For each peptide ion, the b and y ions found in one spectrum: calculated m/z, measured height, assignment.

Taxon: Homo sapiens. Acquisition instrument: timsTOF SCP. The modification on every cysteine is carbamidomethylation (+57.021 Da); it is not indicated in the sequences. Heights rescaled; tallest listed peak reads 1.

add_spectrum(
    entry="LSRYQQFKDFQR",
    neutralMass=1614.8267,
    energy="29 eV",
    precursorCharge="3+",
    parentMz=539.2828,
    peakList=[
    (303.178,0.38,"y2"),
    (347.188,0.57,"y5^2+"),
    (357.224,0.54,"b3"),
    (388.706,0.64,"b6^2+"),
    (420.722,0.41,"y6^2+"),
    (450.246,1.00,"y3"),
    (520.288,0.38,"b4"),
    (526.288,0.38,"b8^2+"),
    (565.273,0.70,"y4"),
    (583.801,0.32,"b9^2+"),
    (630.312,0.24,"y9^2+"),
    (648.346,0.80,"b5"),
    (657.336,0.28,"b10^2+"),
    (693.368,0.63,"y5"),
    (708.363,0.32,"y10^2+"),
    (721.365,0.31,"b11^2+"),
    (751.879,0.41,"y11^2+"),
    (776.405,0.34,"b6"),
    (840.436,0.56,"y6"),
    (923.473,0.06,"b7"),
    (968.495,0.12,"y7"),
    (1166.595,0.13,"b9"),
    (1502.750,0.05,"y11")
]
)

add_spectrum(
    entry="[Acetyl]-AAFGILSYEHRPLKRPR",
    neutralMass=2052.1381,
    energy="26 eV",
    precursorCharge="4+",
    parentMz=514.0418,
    peakList=[
    (383.756,0.50,"y6^2+"),
    (389.182,0.87,"b4"),
    (461.806,0.62,"y7^2+"),
    (530.336,0.80,"y8^2+"),
    (594.857,0.57,"y9^2+"),
    (676.389,0.71,"y10^2+"),
    (719.905,0.83,"y11^2+"),
    (766.505,1.00,"y6"),
    (776.447,0.33,"y12^2+")
]
)

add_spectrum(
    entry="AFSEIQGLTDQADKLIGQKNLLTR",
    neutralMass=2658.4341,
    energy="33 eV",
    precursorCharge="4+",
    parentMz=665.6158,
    peakList=[
    (219.113,0.61,"b2"),
    (306.145,0.40,"b3"),
    (389.251,1.00,"y3"),
    (435.187,0.43,"b4"),
    (465.280,0.53,"y8^2+"),
    (521.822,0.72,"y9^2+"),
    (548.271,0.59,"b5"),
    (578.364,0.49,"y10^2+"),
    (616.378,0.41,"y5"),
    (699.925,0.52,"y12^2+"),
    (735.444,0.74,"y13^2+"),
    (799.473,0.79,"y14^2+"),
    (809.410,0.30,"b15^2+"),
    (856.986,0.33,"y15^2+"),
    (872.531,0.23,"y7"),
    (907.510,0.39,"y16^2+"),
    (929.553,0.25,"y8"),
    (964.052,0.08,"y17^2+"),
    (992.563,0.40,"y18^2+"),
    (1042.637,0.08,"y9"),
    (1056.592,0.48,"y19^2+")
]
)

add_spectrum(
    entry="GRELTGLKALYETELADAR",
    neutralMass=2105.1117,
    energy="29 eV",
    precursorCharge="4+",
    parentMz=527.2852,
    peakList=[
    (214.130,0.87,"b2"),
    (246.156,0.99,"y2"),
    (343.172,0.93,"b3"),
    (361.183,0.45,"y3"),
    (364.208,0.57,"b7^2+"),
    (388.201,0.56,"y7^2+"),
    (428.256,0.76,"b8^2+"),
    (432.220,1.00,"y4"),
    (456.257,0.20,"b4"),
    (463.775,0.59,"b9^2+"),
    (520.317,0.51,"b10^2+"),
    (545.304,0.74,"y5"),
    (557.304,0.35,"b5"),
    (601.848,0.56,"b11^2+"),
    (614.326,0.43,"b6"),
    (666.370,0.67,"b12^2+"),
    (674.347,0.53,"y6"),
    (716.893,0.23,"b13^2+"),
    (727.410,0.34,"b7"),
    (775.394,0.21,"y7"),
    (775.415,0.09,"y14^2+"),
    (781.415,0.19,"b14^2+"),
    (855.505,0.29,"b8"),
    (873.475,0.32,"b16^2+"),
    (947.002,0.30,"y17^2+"),
    (1039.626,0.36,"b10")
]
)

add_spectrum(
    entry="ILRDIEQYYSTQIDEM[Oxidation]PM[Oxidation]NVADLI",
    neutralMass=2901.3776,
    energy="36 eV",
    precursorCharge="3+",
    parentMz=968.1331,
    peakList=[
    (245.186,0.43,"y2"),
    (360.213,0.69,"y3"),
    (597.811,0.45,"b9^2+"),
    (611.388,1.00,"b5"),
    (691.851,0.44,"b11^2+"),
    (740.430,0.08,"b6"),
    (755.880,0.63,"b12^2+"),
    (888.450,0.31,"y8"),
    (934.457,0.32,"b15^2+"),
    (1281.647,0.25,"b10")
]
)

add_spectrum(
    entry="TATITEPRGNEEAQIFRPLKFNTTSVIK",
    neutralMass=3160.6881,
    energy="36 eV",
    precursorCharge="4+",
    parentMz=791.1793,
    peakList=[
    (274.140,0.92,"b3"),
    (359.265,0.36,"y3"),
    (387.224,0.19,"b4"),
    (455.256,1.00,"y8^2+"),
    (464.248,0.23,"b9^2+"),
    (617.314,0.22,"b6"),
    (624.372,0.84,"y11^2+"),
    (648.393,0.19,"y6"),
    (650.312,0.30,"b12^2+"),
    (685.831,0.94,"b13^2+"),
    (762.436,0.44,"y7"),
    (775.956,0.58,"y13^2+"),
    (832.498,0.42,"y14^2+"),
    (870.468,0.17,"b8"),
    (909.504,0.26,"y8"),
    (927.489,0.50,"b9"),
    (932.046,0.50,"y16^2+"),
    (957.987,0.57,"b17^2+"),
    (996.568,0.43,"y17^2+"),
    (1006.513,0.93,"b18^2+"),
    (1146.621,0.53,"y20^2+")
]
)